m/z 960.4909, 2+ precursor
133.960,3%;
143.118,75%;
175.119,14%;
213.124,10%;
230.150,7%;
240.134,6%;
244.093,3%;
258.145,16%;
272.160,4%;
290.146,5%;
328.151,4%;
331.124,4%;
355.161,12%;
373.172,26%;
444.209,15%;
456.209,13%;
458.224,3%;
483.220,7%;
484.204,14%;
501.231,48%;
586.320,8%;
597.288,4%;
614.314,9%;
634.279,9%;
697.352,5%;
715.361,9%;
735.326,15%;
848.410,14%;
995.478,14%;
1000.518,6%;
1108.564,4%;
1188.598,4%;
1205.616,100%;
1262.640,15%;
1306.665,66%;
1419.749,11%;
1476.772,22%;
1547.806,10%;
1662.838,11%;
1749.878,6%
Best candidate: [+57.0215]-LSDAGITPLFLTSQEDR - fair
Neutral mass: 1918.967 Da
Fragment ions: {"y10": 1205.616, "a1": 143.118, "y11": 1306.665, "b5": 501.231, "b3": 373.172, "y13": 1476.772, "b2": 258.145, "b4": 444.209, "y6": 735.326, "y7": 848.410, "y1": 175.119, "y8": 995.478, "b3-H2O": 355.161, "y15": 1662.838, "y12": 1419.749, "y14": 1547.806, "b7": 715.361, "y5": 634.279, "b6": 614.314, "a6": 586.320, "a2": 230.150, "b5-H2O": 483.220, "y16": 1749.878, "b2-H2O": 240.134, "y2": 290.146, "b7-H2O": 697.352, "int GIT": 272.160, "y9": 1108.564, "int SDAG": 331.124, "y10-NH3": 1188.598, "int DAG": 244.093}

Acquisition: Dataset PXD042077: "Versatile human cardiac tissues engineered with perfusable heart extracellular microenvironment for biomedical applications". The material is from Sus scrofa domesticus. The sample: material: decellularized heart extracellular matrix hydrogel. Proteolysis: trypsin. Instrument: Q Exactive HF, HCD.